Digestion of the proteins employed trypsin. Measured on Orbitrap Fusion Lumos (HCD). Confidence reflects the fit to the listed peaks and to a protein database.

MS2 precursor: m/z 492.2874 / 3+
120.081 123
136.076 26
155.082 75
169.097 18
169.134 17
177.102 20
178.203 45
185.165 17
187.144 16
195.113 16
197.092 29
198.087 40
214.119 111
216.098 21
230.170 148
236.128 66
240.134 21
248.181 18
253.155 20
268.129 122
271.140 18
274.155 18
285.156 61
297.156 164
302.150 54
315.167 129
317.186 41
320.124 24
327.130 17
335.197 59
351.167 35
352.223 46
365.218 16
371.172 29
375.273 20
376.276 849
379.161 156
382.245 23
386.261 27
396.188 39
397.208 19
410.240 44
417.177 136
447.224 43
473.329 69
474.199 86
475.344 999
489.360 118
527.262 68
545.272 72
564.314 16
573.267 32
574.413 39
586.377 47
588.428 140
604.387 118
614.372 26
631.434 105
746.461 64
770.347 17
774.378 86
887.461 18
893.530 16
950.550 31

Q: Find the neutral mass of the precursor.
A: 1473.840 Da, calculated as (m/z − 1.00728) × 3.

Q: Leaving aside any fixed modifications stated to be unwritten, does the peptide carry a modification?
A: Yes, it bears a TMT 6/10/11-plex tag on K12.

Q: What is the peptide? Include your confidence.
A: VNTIPGFDGVVK(+229.16)
ID confidence: very high

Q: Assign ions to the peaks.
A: y2 at 475.344, y1 at 376.276, b3-H2O at 297.156, cleaved tag at 230.170, int PGFD at 417.177, b3 at 315.167, imm(F) at 120.081, b2 at 214.119, y4 at 631.434, int PGFDG at 474.199, int PG at 155.082, y5 at 746.461, int PGF at 302.150, b4-H2O at 410.240, int NT-H2O at 198.087, y3 at 574.413, int PGFDGV at 573.267, y7 at 950.550, b2-NH3 at 197.092, int GFD at 320.124, int NT at 216.098, b6-H2O at 564.314, y5-NH3^2 at 365.218, y6 at 893.530

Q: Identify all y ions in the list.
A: y1, y2, y3, y4, y5, y6 and y7.

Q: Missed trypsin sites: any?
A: The peptide contains none.